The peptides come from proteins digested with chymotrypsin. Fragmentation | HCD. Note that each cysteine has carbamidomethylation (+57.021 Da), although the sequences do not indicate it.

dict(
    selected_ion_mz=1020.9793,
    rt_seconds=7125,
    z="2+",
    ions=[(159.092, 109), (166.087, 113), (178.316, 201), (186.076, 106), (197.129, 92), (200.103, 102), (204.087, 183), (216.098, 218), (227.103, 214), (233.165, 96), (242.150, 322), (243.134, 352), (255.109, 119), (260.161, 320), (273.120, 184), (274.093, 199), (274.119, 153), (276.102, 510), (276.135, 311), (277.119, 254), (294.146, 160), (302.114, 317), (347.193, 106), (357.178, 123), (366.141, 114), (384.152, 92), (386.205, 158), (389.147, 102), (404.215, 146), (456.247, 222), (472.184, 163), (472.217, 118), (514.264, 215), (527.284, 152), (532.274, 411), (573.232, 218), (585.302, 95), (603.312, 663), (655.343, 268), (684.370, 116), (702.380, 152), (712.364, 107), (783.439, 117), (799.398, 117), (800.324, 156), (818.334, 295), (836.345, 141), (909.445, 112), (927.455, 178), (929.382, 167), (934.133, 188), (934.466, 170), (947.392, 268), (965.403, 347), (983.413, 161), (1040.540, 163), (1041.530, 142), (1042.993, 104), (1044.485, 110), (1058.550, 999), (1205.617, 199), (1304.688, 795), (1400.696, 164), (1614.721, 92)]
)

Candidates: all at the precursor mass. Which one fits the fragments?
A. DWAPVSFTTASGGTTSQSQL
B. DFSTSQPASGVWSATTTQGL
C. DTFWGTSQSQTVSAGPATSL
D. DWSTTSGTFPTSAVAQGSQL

D; DWSTTSGTFPTSAVAQGSQL. Matched ions (b and y): 3 for A, 0 for B, 0 for C and 12 for D.

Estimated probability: 0.99
Peaks accounted for: 159.092 immonium W, 200.103 internal AQ, 216.098 internal SQ, 242.150 y2-H2O, 243.134 y2-NH3, 255.109 internal QGS-H2O, 260.161 y2, 273.120 internal QGS, 274.119 a2, 302.114 b2, 347.193 y3, 357.178 internal PTSA, 386.205 y4-H2O, 389.147 b3, 404.215 y4, 456.247 internal PTSAV, 472.184 b4-H2O, 514.264 y5-H2O, 527.284 internal PTSAVA, 532.274 y5, 573.232 b5-H2O, 585.302 y6-H2O, 603.312 y6, 684.370 y7-H2O, 702.380 y7, 818.334 b8-H2O, 836.345 b8, 965.403 b9-H2O, 983.413 b9, 1040.540 y11-H2O, 1041.530 y11-NH3, 1058.550 y11, 1205.617 y12